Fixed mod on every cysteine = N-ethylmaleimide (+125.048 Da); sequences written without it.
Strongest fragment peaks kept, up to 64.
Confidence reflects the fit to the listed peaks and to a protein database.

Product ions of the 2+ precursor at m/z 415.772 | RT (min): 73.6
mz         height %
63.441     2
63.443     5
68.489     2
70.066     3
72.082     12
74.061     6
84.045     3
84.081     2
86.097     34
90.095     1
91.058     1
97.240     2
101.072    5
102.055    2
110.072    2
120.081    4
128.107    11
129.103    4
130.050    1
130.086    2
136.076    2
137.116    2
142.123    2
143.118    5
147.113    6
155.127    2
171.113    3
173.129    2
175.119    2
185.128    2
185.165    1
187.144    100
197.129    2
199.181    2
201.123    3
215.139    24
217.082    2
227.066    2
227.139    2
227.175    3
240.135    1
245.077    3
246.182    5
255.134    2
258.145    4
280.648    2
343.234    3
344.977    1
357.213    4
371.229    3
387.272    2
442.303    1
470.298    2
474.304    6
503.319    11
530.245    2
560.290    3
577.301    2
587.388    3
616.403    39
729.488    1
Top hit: TIISGLVK
How sure: high
Chemical formula: C38H71N9O11 | Monoisotopic mass: 829.5273 Da | Cleavages seen: 5 of 7 | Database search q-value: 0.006 | Source protein: Tyrosine--tRNA ligase (TyrRS, Q9VV60) | Location: 400-407 | Protein's organism: Drosophila melanogaster | Neutral mass: 829.529 Da | Stretches of unproven order: S4-L6
Assigned peaks: immonium V (72.082), a1 (74.061), immonium K-NH3 (84.081), immonium L/I (86.097), y1-H2O (129.103), y1-NH3 (130.086), GL-CO internal (143.118), y1 (147.113), GL internal (171.113), IS-CO internal (173.129), a2 (187.144), b2-H2O (197.129), II-CO internal (199.181), IS internal (201.123), b2 (215.139), II internal (227.175), ISG-H2O internal (240.135), y2 (246.182), ISG internal (258.145), SGLV internal (357.213), IISG internal (371.229), y5 (503.319), y6 (616.403), y7 (729.488)

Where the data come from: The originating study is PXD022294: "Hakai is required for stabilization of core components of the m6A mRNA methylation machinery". Sample from Drosophila melanogaster. Experimental condition: strain: S2R+; material: cells; silac mix: Hakai knockdown (heavy) vs lacZ control knockdown (light), forward. Digest: trypsin. Setup: Q Exactive Plus, HCD.